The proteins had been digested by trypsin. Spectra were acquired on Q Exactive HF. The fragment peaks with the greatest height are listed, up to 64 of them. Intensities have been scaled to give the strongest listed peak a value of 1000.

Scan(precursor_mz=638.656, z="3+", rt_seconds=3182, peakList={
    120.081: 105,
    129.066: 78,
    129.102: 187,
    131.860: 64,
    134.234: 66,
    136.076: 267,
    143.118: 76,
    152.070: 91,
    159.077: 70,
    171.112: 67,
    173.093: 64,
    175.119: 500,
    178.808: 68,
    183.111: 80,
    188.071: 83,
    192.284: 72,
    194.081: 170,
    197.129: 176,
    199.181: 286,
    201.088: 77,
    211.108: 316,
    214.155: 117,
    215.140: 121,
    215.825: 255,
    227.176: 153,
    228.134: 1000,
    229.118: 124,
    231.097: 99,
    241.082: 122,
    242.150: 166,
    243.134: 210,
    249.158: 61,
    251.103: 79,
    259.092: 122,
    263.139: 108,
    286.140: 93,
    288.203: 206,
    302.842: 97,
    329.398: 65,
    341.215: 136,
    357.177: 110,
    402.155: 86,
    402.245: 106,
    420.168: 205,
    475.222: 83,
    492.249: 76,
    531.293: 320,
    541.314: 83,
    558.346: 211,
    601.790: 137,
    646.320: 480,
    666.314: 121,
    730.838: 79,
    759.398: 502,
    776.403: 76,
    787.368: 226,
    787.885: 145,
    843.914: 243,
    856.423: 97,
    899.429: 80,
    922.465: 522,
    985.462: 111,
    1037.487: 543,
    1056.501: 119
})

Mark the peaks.
175.119 y1; 288.203 y2; 402.245 y3; 558.346 y4; 601.790 y10(2+); 666.314 y11(2+); 730.838 y12(2+); 787.368 y13(2+); 843.914 y14(2+); 228.134 b2; 341.215 b3; 541.314 y4-NH3; 856.423 y7-NH3; 985.462 y8-NH3; 1056.501 y9-NH3; 899.429 y15-NH3(2+); 211.108 b2-NH3

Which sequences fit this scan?
VQLLEEEAEEADRNLR
Estimated probability: 99%

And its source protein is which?
Tropomyosin, putative (IFM46972_03951, A0A8H3NKY2, Aspergillus udagawae), residues 88 to 103; it is shared, with other genes numbering 3.

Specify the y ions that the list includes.
y1, y2, y3, y4, y10, y11, y12, y13 and y14.

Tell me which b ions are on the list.
b2 and b3.